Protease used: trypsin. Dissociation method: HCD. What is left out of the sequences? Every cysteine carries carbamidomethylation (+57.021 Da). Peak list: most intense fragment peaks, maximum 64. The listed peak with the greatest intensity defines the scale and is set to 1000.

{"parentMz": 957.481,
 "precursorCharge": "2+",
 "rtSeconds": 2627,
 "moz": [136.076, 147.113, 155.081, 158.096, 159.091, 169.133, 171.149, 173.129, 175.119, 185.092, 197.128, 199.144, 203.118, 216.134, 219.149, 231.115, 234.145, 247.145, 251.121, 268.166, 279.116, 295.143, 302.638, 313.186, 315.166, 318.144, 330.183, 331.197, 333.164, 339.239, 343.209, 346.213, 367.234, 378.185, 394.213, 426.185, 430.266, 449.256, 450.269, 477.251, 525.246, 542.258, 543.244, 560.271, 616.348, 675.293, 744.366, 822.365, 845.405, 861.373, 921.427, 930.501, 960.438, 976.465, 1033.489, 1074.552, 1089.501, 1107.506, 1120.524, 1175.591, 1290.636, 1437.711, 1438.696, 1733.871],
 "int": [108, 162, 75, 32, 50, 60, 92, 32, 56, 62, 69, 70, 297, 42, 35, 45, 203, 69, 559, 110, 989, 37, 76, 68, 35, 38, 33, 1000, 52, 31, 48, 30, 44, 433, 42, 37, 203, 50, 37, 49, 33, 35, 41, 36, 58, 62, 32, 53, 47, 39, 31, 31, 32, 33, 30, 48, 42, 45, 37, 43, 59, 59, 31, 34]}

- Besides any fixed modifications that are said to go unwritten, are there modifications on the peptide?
  No, nothing to report.

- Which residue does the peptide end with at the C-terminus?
  Residue: lysine (K).

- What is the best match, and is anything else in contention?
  {"FMVVFDTGSSNLWVPSK": 0.99}

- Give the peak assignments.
  147.113  y1+
234.145  y2+
331.197  y3+
430.266  y4+
616.348  y5+
930.501  y8+
1074.552  y10+
1175.591  y11+
1290.636  y12+
1437.711  y13+
279.116  b2+
378.185  b3+
477.251  b4+
216.134  y2-H2O+
313.186  y3-H2O+
251.121  a2+
449.256  a4+
169.133  VP-CO internal
171.149  VV-CO internal
185.092  PS internal
197.128  VP internal
199.144  VV internal
219.149  VF-CO internal
231.115  MV internal
247.145  VF internal
315.166  SNL internal
330.183  MVV internal
346.213  VVF internal
159.091  imm(W)

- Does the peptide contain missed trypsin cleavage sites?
  No.

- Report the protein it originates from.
  Cathepsin d lysosomal aspartyl protease (EmuJ_000970500, A0A068YB50), residues 81 to 97.

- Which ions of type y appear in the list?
  y1, y2, y3, y4, y5, y8, y10, y11, y12 and y13.